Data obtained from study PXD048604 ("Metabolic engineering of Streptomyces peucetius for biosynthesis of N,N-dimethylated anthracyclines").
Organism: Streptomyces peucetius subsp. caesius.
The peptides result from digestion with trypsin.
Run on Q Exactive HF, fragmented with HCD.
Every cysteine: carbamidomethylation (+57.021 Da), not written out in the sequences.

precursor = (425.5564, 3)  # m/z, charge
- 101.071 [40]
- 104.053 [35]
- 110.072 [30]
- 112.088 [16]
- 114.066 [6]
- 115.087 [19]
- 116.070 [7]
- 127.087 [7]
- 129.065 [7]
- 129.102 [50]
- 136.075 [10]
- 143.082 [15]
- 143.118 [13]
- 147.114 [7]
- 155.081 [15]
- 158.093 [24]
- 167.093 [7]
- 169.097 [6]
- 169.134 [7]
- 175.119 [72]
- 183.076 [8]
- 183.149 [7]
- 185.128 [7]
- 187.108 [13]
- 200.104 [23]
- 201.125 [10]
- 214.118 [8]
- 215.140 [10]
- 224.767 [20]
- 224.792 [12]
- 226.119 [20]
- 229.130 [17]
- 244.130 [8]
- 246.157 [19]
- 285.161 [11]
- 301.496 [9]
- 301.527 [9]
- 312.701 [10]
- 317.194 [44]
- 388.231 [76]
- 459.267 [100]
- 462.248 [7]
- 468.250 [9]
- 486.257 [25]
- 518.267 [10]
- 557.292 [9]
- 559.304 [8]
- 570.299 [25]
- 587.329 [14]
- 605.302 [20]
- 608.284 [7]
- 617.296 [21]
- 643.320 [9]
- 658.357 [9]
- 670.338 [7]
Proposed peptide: DKELMAQAAAAR, 98%
Monoisotopic mass: 1273.6449 Da; Mass error: +2.0 ppm; Bond coverage: 9 of 11; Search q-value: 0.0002; Order not shown by the fragments: D1-K2, E3-L4
What each peak is:
mz,ion
101.071,immonium Q
104.053,immonium M
112.088,immonium R-17
115.087,internal AA-28
143.082,internal AA
158.093,y1-17
175.119,y1
200.104,internal AQ
214.118,internal AAA
226.119,b2-18
229.130,y2-17
244.130,b2
246.157,y2
317.194,y3
388.231,y4
459.267,y5
468.250,b4-18
486.257,b4
570.299,y6-17
587.329,y6
617.296,b5
658.357,y7